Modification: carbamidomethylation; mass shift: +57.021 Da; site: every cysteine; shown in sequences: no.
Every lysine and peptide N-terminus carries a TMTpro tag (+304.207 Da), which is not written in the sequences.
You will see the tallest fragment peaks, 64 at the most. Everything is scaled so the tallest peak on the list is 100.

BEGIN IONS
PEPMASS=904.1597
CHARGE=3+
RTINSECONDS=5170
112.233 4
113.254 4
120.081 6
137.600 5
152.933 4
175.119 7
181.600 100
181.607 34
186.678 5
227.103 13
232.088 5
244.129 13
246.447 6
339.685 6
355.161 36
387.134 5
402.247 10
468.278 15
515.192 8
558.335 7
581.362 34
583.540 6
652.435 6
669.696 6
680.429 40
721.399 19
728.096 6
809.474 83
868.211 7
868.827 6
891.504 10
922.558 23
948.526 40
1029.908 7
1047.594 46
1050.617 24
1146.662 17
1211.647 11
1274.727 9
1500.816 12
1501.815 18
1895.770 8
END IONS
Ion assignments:
175.119,y1 +R
402.247,y3 +LN
558.335,y5 +GV
721.399,y6 +Y
891.504,y8 +GI
948.526,y9 +G
1047.594,y10 +V
1146.662,y11 +V
1274.727,y12 +Q
1500.816,y14 +PE
468.278,b1 +Y
581.362,b2 +L
680.429,b3 +V
809.474,b4 +E
922.558,b5 +I
1050.617,b6 +Q
652.435,a3
227.103,internal PE
355.161,internal PEQ
387.134,internal CPE
515.192,internal QCPE
1501.815,y14 isotope
Putative peptide: YLVEIQCPEQVVGGIYGVLNR, 99%
Elemental formula: C116[13C]7H197N29[15N]2O35S
Monoisotopic mass: 2709.4485 Da
Mass error: +3.2 ppm
Organism: Mus musculus
Measured neutral mass: 2709.457 Da
Peptide ends: one end was not made by the enzyme
Order not fixed by the main ion series: P8-E9, G14-I15, G17-V18, L19-N20

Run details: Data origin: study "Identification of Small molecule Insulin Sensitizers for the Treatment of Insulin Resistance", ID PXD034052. The sample material stems from Mus musculus. The study develops a luminescence-based high-throughput assay for GLUT4 translocation and identifies a small-molecule insulin sensitizer that acts through Unc119 proteins, independently of PPAR. Proteomics samples were TMTpro 16-plex labelled, pooled and fractionated, so each run holds a mix of conditions. The sample: multiplex: pooled TMTpro-16plex channels of mixed experimental conditions. Digest: trypsin. Acquired on Orbitrap Eclipse with HCD.